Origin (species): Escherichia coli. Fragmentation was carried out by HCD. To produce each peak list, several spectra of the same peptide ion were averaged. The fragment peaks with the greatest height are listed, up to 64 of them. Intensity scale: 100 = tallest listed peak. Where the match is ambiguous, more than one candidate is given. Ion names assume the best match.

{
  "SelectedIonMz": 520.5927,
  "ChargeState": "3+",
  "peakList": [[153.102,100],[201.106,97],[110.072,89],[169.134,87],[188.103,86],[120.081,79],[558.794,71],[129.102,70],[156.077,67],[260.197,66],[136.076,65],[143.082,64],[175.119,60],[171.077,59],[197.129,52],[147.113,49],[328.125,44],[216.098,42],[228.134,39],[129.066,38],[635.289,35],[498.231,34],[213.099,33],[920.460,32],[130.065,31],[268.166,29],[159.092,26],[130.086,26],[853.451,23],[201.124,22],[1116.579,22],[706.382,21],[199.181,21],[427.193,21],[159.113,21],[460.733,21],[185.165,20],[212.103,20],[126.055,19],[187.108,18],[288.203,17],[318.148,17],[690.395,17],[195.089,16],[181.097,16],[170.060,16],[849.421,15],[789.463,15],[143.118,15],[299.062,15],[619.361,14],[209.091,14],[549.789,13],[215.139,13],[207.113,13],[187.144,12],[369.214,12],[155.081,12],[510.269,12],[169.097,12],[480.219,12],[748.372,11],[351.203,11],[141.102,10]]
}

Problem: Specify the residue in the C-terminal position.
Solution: That is histidine (H).

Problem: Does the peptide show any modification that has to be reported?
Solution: Yes. What should be reported: deamidation on N13.

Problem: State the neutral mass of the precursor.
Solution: That works out to 1558.756 Da: (m/z − 1.00728) × 3.

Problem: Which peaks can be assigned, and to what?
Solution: 110.07: imm. H; 188.10: a2; 558.79: y11(2+); 156.08: y1; 328.13: y3; 216.10: b2; 635.29: y6; 498.23: y5; 213.10: y2; 920.46: y9; 268.17: internal-PVA; 1116.58: y11; 427.19: y4; 460.73: y9(2+); 318.15: y6(2+); 195.09: y2-18; 849.42: y8; 619.36: internal-PVATLH; 549.79: y11-18(2+); 369.21: internal-PVAT; 510.27: y10(2+); 748.37: y7

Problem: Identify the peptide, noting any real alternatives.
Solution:
1) NTPMPVATLHAVN(+0.98)GH [99%]

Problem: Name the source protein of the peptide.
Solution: Peptide methionine sulfoxide reductase MsrA (msrA, P0A744), residues 20 to 34.